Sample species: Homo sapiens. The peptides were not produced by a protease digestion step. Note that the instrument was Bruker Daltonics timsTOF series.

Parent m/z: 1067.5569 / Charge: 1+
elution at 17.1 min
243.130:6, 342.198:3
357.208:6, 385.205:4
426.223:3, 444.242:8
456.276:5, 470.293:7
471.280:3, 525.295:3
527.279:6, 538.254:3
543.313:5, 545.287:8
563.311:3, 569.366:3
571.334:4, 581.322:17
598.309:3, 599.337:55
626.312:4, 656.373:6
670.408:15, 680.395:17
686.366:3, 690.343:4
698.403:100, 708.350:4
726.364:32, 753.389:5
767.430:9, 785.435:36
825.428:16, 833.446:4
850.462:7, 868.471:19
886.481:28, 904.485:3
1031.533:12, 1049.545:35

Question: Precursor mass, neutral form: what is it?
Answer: It comes to 1066.550 Da, via (m/z − 1.00728) × 1.

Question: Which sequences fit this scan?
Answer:
* EIVKEVSTY, probability 99%

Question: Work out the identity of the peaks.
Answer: 243.130 b2, 342.198 b3, 357.208 int. VKE, 444.242 int. KEVS, 456.276 int. VKEV, 470.293 b4, 571.334 a5, 581.322 b5-H2O, 599.337 b5, 670.408 a6, 680.395 b6-H2O, 698.403 b6, 708.350 y6-H2O, 726.364 y6, 767.430 b7-H2O, 785.435 b7, 825.428 y7, 868.471 b8-H2O, 886.481 b8, 1049.545 prec-H2O

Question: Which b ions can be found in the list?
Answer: b2, b3, b4, b5, b6, b7 and b8.